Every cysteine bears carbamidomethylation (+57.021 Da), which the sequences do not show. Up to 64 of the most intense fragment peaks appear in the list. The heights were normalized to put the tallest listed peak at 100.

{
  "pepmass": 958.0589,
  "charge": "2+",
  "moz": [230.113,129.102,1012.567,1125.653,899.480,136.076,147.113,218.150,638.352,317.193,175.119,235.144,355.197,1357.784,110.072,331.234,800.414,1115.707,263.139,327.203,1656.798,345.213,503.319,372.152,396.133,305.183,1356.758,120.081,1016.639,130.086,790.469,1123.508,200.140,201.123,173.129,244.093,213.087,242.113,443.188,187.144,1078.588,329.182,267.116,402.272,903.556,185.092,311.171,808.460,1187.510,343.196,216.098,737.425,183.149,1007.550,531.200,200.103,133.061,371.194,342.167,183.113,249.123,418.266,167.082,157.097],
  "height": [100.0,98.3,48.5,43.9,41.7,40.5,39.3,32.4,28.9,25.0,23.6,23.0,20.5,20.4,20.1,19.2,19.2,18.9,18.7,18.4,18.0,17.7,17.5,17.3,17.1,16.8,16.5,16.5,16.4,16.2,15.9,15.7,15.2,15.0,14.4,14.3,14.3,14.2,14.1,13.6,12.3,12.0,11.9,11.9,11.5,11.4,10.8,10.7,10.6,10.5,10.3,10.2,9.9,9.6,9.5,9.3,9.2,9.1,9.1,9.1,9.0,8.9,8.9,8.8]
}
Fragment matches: [(129.10, "y(1)-18"), (130.09, "y(1)-17"), (147.11, "y(1)"), (183.11, "b(2)-17"), (200.14, "b(2)"), (201.12, "y(2)-17"), (218.15, "y(2)"), (311.17, "b(3)-18"), (329.18, "b(3)"), (331.23, "y(3)"), (371.19, "internal QEL"), (402.27, "y(4)"), (503.32, "y(5)"), (790.47, "y(8)"), (800.41, "b(7)"), (899.48, "b(8)"), (903.56, "y(9)"), (1012.57, "b(9)"), (1016.64, "y(10)"), (1115.71, "y(11)"), (1125.65, "b(10)")]
Top candidate: KAETQELVLLSTVTAIAK, 0.99
Molecular formula: C85H151N21O28
Theoretical neutral mass: 1914.1037 Da
Precursor mass error: -0.3 ppm

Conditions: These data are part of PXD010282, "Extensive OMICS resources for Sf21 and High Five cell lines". Species listed for the study: Spodoptera frugiperda and Trichoplusia ni. Conditions of this sample: strain: Sf21; material: cells; extract: tryptic peptides, high pH reversed-phase prefractionated; method: MaxQuant Andromeda peak list, HCD FTMS. Digest: trypsin. These are deconvoluted peaks, so an ion of higher charge, the precursor included, can appear at its 1+ m/z.